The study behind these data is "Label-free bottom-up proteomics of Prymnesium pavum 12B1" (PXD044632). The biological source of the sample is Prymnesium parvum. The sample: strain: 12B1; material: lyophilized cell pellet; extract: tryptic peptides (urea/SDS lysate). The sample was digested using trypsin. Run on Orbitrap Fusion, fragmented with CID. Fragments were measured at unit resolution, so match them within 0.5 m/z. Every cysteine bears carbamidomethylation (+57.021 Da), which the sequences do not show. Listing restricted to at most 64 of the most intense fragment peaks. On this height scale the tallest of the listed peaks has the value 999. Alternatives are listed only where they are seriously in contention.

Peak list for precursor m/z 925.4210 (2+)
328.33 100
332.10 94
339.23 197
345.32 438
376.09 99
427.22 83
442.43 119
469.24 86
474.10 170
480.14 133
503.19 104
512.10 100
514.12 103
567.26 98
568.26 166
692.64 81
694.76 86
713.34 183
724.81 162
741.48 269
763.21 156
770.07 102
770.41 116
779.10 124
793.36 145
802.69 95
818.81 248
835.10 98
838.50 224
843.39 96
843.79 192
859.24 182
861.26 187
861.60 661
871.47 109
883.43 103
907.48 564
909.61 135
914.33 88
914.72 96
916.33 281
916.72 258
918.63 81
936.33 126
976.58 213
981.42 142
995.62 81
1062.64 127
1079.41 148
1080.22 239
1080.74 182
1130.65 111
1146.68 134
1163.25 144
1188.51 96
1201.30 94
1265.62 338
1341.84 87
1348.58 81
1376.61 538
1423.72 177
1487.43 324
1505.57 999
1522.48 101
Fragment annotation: 1505.57 = b17 | 1376.61 = b16 | 345.32 = y3 | 1265.62 = y13 | 916.33 = p-H2O(2+) | 339.23 = b4-NH3 | 861.26 = b9-H2O | 713.34 = y7 | 1423.72 = y15 | 474.10 = y4 | 568.26 = b7-NH3 | 936.33 = b10 | 770.41 = y8 | 514.12 = b6 | 328.33 = a4 or y3-NH3 | 567.26 = b7-H2O | 914.33 = y10 | 427.22 = b5
Candidates, best first:
- NVAAASAM[+15.9949]M[+15.9949]GGSGPAAEPTK 90%
Modified residues: oxidation on M8 and oxidation on M9 | Chemical formula: C74H124N22O29S2 | Intensity explained: 38% | Bond coverage: 8 of 19